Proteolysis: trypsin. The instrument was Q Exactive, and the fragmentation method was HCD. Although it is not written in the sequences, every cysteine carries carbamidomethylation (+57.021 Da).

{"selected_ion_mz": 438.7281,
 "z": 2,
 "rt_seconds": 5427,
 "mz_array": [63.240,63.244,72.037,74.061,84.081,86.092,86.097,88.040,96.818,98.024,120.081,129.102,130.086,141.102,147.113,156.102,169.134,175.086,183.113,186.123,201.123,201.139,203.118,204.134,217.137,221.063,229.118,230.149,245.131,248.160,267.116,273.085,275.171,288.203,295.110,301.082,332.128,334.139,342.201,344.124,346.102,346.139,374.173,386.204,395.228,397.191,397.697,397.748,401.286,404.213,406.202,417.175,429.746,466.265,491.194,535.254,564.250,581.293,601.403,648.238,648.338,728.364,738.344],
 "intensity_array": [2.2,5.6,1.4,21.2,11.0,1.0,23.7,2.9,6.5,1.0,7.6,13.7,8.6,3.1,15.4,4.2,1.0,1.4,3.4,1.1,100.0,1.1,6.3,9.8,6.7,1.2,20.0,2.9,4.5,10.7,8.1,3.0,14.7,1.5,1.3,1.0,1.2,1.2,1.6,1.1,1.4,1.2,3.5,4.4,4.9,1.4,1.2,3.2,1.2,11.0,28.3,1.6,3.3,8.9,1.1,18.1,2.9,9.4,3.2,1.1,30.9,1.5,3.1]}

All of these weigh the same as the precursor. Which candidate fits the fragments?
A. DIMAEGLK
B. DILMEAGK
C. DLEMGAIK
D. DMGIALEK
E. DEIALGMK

Which one? B, DILMEAGK. Compare the matched b and y ions: 3 for A, 8 for B, 3 for C, 2 for D and 1 for E.

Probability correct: 99%
Peak annotations: 84.081 is imm. K-NH3 | 86.097 is imm. L/I | 88.040 is a1 | 129.102 is y1-H2O | 130.086 is y1-NH3 | 147.113 is y1 | 186.123 is y2-H2O | 201.123 is a2 | 204.134 is y2 | 217.137 is int(LM-CO) | 229.118 is b2 | 245.131 is int(LM) | 275.171 is y3 | 332.128 is int(MEA) | 342.201 is b3 | 374.173 is int(LME) | 386.204 is y4-H2O | 404.213 is y4 | 535.254 is y5 | 648.338 is y6
Apparently also in the isolation window: M(+15.99)FDAFTK (2+), giving 248.160 is y2 | 295.110 is b2 | 395.228 is y3 | 466.265 is y4 | 581.293 is y5 | 728.364 is y6